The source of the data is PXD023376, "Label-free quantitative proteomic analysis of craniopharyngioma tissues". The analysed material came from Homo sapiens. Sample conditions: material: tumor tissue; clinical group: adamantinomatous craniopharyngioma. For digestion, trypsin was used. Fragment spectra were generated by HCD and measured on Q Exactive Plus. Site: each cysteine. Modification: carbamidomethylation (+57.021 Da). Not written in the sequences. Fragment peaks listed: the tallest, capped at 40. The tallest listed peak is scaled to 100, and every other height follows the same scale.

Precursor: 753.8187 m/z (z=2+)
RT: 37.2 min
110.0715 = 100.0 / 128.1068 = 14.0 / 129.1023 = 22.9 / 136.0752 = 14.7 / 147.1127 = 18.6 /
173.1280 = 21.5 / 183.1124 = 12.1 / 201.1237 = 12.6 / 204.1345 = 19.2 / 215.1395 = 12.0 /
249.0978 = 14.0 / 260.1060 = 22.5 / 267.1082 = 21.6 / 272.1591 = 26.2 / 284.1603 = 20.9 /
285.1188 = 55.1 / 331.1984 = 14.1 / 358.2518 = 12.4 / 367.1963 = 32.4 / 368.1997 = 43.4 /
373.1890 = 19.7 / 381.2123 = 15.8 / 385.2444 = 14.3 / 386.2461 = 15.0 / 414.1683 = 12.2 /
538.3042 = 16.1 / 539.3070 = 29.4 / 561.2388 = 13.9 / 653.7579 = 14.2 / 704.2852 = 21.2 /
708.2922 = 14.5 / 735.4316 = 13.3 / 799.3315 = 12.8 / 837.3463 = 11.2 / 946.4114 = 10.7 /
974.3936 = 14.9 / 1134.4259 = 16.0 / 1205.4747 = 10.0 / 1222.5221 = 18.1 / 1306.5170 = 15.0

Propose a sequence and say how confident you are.
VTTACHEFFEHE [0.99]

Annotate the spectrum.
* 285.1188 = y2
* 414.1683 = y3
* 561.2388 = y4
* 708.2922 = y5
* 837.3463 = y6
* 974.3936 = y7
* 1134.4259 = y8
* 1205.4747 = y9
* 1306.5170 = y10
* 653.7579 = y10 2+
* 704.2852 = y11 2+
* 201.1237 = b2
* 799.3315 = b7
* 946.4114 = b8
* 1222.5221 = b10
* 267.1082 = y2-H2O
* 183.1124 = b2-H2O
* 284.1603 = b3-H2O
* 173.1280 = a2
* 110.0715 = immonium H

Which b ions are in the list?
b2, b7, b8 and b10.

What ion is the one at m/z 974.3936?
Identity of m/z 974.3936: y7 - the last 7 residues (HEFFEHE), charge 1+.

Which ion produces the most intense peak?
For m/z 110.0715, the assignment is immonium H: the immonium ion of histidine.

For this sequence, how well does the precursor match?
The theoretical value, m/z 753.8195, yields a relative error of -1.1 ppm.